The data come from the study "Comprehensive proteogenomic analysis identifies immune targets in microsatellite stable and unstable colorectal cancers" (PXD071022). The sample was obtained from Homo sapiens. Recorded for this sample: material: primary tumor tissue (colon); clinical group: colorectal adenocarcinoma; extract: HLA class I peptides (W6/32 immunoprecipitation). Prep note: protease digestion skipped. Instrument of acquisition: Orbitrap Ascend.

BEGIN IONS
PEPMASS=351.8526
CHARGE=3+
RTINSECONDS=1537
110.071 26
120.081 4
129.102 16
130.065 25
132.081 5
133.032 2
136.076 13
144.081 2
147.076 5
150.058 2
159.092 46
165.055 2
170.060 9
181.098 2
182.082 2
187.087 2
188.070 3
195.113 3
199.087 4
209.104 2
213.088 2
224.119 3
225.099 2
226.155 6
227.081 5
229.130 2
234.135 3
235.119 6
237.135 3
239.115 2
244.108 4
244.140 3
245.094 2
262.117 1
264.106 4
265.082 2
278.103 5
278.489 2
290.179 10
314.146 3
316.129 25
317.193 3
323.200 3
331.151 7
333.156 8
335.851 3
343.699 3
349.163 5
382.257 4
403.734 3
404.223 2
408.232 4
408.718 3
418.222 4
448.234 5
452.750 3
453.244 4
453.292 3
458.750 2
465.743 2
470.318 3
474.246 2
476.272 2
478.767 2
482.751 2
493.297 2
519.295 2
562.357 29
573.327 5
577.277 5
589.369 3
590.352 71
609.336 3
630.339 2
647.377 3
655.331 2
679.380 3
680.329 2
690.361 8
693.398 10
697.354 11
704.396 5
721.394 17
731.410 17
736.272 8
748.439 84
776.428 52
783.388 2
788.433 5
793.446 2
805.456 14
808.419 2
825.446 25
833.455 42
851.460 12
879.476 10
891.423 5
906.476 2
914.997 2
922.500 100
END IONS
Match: MPKRAHWGA (very high)
Mods: none; Theoretical neutral mass: 1052.5338 Da; Precursor error: +2.1 ppm; Matched intensity: 43%; Source protein: Matrix-remodeling-associated protein 5 (MXRA5, Q9NR99); Position in protein: 1-9; Measured neutral mass: 1052.536 Da
Matched peaks: 110.071 [immonium H] | 147.076 [y2] | 159.092 [immonium W] | 333.156 [y3] | 382.257 [internal PKR] | 453.244 [y8-NH3²⁺] | 453.292 [internal PKRA] | 482.751 [b8²⁺] | 493.297 [internal KRAH] | 590.352 [internal PKRAH] | 680.329 [y6-NH3] | 693.398 [a6] | 697.354 [y6] | 721.394 [b6] | 776.428 [internal PKRAHW] | 808.419 [y7-NH3] | 825.446 [y7] | 922.500 [y8]